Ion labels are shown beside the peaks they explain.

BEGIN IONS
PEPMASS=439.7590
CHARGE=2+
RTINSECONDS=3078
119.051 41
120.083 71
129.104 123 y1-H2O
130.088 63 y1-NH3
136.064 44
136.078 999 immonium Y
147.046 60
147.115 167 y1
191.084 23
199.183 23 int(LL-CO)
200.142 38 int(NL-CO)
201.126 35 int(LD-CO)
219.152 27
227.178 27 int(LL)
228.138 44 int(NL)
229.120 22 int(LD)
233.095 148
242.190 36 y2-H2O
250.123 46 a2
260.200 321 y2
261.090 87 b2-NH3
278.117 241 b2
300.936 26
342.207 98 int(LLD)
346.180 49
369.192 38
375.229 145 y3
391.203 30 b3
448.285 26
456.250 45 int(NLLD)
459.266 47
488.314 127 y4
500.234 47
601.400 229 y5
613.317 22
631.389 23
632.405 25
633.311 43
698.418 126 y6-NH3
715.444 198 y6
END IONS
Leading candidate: YNLLDLK - 99%
Mass error: +14.2 ppm | From protein: Glycosyltransferase 2-like domain-containing protein (CKN69_01965, A0A2R7ZYX1) | Protein positions: 281-287 | Precursor neutral mass: 877.503 Da | Order taken from the database: none

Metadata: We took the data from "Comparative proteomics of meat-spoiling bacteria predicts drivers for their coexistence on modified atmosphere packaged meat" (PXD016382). Conditions of this sample: material: bacterial cells; medium: meat simulation medium; time: exponential growth phase. The sample was digested using trypsin. The fragmentation method was HCD, and the measurements were made on Q Exactive HF-X.